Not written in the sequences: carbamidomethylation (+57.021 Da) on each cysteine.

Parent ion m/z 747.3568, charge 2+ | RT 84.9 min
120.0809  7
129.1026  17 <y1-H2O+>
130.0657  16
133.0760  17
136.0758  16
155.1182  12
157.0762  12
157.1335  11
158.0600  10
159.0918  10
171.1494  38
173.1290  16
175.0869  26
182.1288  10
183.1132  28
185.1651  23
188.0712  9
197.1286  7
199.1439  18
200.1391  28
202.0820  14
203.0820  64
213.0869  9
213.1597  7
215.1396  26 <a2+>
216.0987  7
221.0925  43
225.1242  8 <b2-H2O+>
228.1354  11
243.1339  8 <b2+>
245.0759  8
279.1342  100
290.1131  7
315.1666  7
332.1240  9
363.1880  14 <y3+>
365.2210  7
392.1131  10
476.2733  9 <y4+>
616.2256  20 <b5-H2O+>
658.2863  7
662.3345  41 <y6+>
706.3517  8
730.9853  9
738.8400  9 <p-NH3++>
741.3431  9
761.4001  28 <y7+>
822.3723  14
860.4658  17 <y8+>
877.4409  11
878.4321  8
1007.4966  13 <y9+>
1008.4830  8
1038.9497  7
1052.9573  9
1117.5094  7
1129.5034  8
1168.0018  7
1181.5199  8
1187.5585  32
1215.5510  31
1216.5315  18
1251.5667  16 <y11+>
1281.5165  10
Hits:
- ELDEM[+15.9949]VVGEITDK (secure, 99%)
Mods: oxidation on M5
Molecular formula: C62H104N14O26S
Calculated mass: 1492.6967 Da
Bonds covered: 7 of 12
Protein's organism: Saccharomyces cerevisiae
Neutral mass: 1492.699 Da
Order taken from the database: E1-L2, D3-E4, G8-E9, T11-K13

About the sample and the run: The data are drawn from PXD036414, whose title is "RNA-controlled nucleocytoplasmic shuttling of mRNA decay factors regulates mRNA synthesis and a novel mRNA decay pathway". Sample origin: Saccharomyces cerevisiae. enzyme=trypsin. Which instrument and fragmentation? Q Exactive and HCD.